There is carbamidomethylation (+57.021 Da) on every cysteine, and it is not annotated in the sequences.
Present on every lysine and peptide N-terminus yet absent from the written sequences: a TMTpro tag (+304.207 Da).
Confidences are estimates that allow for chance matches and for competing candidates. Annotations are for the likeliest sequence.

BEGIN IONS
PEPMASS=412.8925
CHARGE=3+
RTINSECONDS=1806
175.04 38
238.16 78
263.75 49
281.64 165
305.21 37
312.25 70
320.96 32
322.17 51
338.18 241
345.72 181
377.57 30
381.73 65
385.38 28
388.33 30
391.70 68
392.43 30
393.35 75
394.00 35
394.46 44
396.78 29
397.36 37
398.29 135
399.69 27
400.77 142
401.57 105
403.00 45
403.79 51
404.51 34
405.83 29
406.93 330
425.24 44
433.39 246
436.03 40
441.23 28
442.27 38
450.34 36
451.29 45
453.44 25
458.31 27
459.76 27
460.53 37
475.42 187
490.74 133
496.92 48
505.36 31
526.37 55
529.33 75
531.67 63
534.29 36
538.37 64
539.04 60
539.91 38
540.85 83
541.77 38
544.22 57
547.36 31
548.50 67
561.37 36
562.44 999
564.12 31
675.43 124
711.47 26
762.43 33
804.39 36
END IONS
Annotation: b2 or y4 (562.44), prec-H2O+++ (406.93), b1 (433.39), y2 or y5++ (338.18), y3 (475.42), y4++ or b2++ (281.64), y5 or b3 (675.43)
Peptide call: QELSHYR (prob. 0.99)
Formula: C48[13C]7H86N14[15N]2O16 | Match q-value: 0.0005 | Source protein: D site-binding protein (Dbp, Q60925) | Precursor neutral mass: 1235.656 Da

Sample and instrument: Material from Mus musculus was analysed. Proteomics part of a multi-omics study of retinal aging across nine genetically diverse mouse strains (C57BL/6J, 129S1/SvImJ, NZO/HlLtJ, WSB/EiJ, CAST/EiJ, PWK/PhJ, NOD/ShiLtJ, A/J, BALB/cJ) at 4, 12 and 18+ months in both sexes. Retinal samples were randomized into TMTpro 16-plex multiplexes with a pooled carrier channel, so each run mixes strains and ages. The sample: material: retina; mixed conditions: nine mouse strains at 4, 12 and 18 months, both sexes, plus pooled carrier channel. Peptides were generated by digestion with trypsin. Run on Orbitrap Eclipse, fragmented with CID. Fragments were measured at unit resolution, so match them within 0.5 m/z.